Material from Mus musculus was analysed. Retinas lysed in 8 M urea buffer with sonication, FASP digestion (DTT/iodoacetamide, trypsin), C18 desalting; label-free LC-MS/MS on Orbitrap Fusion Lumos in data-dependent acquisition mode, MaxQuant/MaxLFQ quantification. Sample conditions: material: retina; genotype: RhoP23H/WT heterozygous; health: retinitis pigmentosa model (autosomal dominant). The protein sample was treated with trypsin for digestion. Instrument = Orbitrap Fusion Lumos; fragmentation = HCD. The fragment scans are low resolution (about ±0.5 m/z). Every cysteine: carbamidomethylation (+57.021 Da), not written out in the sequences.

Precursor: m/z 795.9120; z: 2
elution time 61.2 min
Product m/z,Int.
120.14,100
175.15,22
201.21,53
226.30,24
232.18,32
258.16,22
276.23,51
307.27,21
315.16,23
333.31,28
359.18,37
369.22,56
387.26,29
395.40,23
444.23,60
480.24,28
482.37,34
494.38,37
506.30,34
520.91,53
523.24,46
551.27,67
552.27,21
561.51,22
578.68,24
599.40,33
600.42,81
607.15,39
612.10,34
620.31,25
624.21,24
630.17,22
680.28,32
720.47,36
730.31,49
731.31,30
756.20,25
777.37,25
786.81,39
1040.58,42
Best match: FGFQAPNVTFLHGR
Assignment confidence: confident, 99%
Molecular formula: C75H107N21O18 | Precursor mass error: -0.5 ppm | Explained intensity: 37% | Backbone bonds with an ion: 7 of 13 | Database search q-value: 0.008 | Source protein: Arsenite methyltransferase (As3mt, Q91WU5) | Protein positions: 123-136 | Species: Mus musculus
Ions assigned: {"y1": 175.15, "y2": 232.18, "y3": 369.22, "b4": 480.24, "y4": 482.37, "y9²⁺": 520.91, "a5": 523.24, "b5": 551.27, "b5+i": 552.27, "a6 or y11²⁺": 620.31, "y6": 730.31, "y6+i": 731.31, "prec-H2O²⁺": 786.81, "y9": 1040.58}